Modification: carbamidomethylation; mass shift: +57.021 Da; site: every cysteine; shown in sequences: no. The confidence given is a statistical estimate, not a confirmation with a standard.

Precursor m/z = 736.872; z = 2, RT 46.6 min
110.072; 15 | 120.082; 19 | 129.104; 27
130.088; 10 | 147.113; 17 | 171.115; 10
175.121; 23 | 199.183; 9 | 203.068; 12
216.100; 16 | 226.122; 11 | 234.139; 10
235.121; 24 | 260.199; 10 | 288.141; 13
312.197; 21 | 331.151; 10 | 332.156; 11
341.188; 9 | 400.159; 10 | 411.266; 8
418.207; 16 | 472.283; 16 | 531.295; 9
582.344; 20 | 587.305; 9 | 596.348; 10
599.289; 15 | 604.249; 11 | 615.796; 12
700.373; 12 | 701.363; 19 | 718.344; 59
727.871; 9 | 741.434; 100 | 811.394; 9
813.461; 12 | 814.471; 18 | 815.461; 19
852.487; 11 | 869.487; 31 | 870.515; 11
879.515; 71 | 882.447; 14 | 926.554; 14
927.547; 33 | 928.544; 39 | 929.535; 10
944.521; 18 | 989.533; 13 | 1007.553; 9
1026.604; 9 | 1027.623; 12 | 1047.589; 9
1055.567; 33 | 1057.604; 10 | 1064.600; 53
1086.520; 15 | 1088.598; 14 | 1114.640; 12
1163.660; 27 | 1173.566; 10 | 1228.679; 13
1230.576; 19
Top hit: DSSQWQPLIQDR - confident
Theoretical neutral mass: 1471.7056 Da; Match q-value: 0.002; Taxon: Homo sapiens; Measured neutral mass: 1471.729 Da; Specificity: one end was not made by the enzyme
What each peak is: y(1) = 175.121, y(3) = 418.207, y(4) = 531.295, y(6) = 741.434, y(7) = 869.487, y(8) = 1055.567, b(2) = 203.068, b(5) = 604.249, precursor-H2O^2 = 727.871

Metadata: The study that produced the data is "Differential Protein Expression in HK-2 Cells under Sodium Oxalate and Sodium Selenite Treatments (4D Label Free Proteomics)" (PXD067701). The sample derives from Homo sapiens. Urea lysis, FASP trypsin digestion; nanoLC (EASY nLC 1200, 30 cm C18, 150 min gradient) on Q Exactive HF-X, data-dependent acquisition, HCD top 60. Enzymatic digestion was performed using trypsin. Method used for fragmentation: HCD.